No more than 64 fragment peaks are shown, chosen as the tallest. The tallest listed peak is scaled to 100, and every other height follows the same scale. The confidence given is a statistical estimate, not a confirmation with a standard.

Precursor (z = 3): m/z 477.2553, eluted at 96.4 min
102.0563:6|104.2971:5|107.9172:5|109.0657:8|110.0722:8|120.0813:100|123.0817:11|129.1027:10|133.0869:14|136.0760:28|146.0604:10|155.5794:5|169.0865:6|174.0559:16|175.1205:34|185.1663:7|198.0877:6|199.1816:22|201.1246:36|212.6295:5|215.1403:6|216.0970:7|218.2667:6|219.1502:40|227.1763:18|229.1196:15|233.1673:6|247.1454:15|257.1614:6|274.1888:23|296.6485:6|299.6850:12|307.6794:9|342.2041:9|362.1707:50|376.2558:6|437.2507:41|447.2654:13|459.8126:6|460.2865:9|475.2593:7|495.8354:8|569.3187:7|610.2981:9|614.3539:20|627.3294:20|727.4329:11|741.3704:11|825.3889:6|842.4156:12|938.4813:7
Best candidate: FVDILTNW(+3.99)YVR (prob. 90%)
Precursor error: +2.7 ppm | Matched intensity: 71% | Bond coverage: 9 of 10 | Source protein: Isoleucine--tRNA ligase, cytoplasmic (IARS1, P41252) | Position in protein: 726-736 | Observed mass: 1428.744 Da | Residues whose order the peaks leave open: F1-V2
Explained peaks:
ion	m/z
Imm-F	120.0813
Imm-Y	136.0760
y1	175.1205
TN-H2O internal	198.0877
IL-CO internal	199.1816
DI-CO internal	201.1246
LT internal	215.1403
TN internal	216.0970
a2	219.1502
IL internal	227.1763
DI internal	229.1196
b2	247.1454
y2-NH3	257.1614
y2	274.1888
DIL internal	342.2041
b3	362.1707
y3	437.2507
a4	447.2654
b4	475.2593
y4-NH3	610.2981
y4	627.3294
y5	741.3704
y6-NH3	825.3889
y6	842.4156
y7-NH3	938.4813

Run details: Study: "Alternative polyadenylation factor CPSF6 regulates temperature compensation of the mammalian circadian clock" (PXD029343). Sample origin: Homo sapiens. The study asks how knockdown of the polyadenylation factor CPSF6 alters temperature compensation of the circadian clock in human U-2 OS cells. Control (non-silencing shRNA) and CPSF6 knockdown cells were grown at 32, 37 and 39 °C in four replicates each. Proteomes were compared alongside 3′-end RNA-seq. Recorded for this sample: strain: U-2 OS; material: cells. Proteins were cut into peptides with trypsin. Recorded with HCD fragmentation (instrument: Q Exactive HF).